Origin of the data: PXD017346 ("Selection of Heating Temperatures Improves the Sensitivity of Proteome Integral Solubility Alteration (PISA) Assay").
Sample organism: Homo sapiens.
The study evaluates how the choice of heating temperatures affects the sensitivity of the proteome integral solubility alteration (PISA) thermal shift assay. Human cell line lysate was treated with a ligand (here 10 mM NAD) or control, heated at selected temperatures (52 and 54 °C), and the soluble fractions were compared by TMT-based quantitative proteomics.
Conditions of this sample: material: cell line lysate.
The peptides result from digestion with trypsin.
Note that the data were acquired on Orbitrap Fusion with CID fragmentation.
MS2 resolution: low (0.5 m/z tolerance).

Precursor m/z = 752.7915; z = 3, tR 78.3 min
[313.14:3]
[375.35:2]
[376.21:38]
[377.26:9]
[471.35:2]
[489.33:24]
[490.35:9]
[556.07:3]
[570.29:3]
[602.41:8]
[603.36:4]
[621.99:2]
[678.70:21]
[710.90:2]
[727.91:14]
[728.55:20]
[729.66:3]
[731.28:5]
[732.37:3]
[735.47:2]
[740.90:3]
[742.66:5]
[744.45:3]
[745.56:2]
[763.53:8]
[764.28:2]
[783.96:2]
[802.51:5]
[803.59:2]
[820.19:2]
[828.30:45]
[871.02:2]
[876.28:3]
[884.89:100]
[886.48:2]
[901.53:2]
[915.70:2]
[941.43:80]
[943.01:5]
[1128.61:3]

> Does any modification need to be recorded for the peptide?
Yes. What should be reported: a TMT 6/10/11-plex tag on the N-terminus and a TMT 6/10/11-plex tag on K17.

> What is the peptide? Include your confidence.
* [TMT6plex]-QLVSGAETLNLVAEILK[TMT6plex]	99%

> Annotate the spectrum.
* 376.21 = y1
* 377.26 = y1+i
* 489.33 = y2
* 490.35 = y2+i
* 570.29 = b3
* 602.41 = y3
* 603.36 = y3+i
* 678.70 = b11(2+)
* 763.53 = b13(2+)
* 802.51 = y5
* 803.59 = y5+i
* 828.30 = b14(2+)
* 884.89 = b15(2+)
* 886.48 = a7
* 901.53 = y6
* 941.43 = b16(2+)

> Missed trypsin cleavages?
None present.

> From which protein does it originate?
Endosome-associated-trafficking regulator 1 (ENTR1, Q96C92), residues 404 to 420.

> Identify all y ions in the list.
y1, y2, y3, y5 and y6.

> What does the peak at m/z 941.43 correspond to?
That peak, m/z 941.43, is b16(2+): the first 16 residues (QLVSGAETLNLVAEIL), charge 2+.